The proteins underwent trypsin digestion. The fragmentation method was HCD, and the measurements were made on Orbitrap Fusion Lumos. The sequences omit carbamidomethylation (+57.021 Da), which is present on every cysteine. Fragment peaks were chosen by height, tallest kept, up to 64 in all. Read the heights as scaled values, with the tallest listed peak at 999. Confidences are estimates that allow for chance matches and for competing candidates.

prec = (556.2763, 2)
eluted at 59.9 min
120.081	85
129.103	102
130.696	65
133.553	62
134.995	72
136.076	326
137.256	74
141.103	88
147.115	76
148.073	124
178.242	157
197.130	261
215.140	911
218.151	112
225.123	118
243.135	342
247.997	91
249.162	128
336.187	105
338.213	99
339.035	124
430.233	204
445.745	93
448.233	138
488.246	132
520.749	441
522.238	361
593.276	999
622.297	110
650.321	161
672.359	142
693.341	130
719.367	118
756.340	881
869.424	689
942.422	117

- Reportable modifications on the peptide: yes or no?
  No modification to report.

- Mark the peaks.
  147.115 is y1 | 522.238 is y4 | 593.276 is y5 | 756.340 is y6 | 869.424 is y7 | 243.135 is b2 | 129.103 is y1-H2O | 225.123 is b2-H2O | 338.213 is b3-H2O | 215.140 is a2 | 136.076 is imm. Y

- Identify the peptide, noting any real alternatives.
  #1 EILYACNTK, 0.99

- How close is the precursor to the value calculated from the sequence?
  Error +0.1 ppm vs. calculated m/z 556.2762.

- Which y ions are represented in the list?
  y1, y4, y5, y6 and y7.

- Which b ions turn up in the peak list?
  b2.

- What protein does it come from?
  Acetyl-coenzyme A transporter 1 (CELE_T26C5.3, Q22816), residues 537 to 545.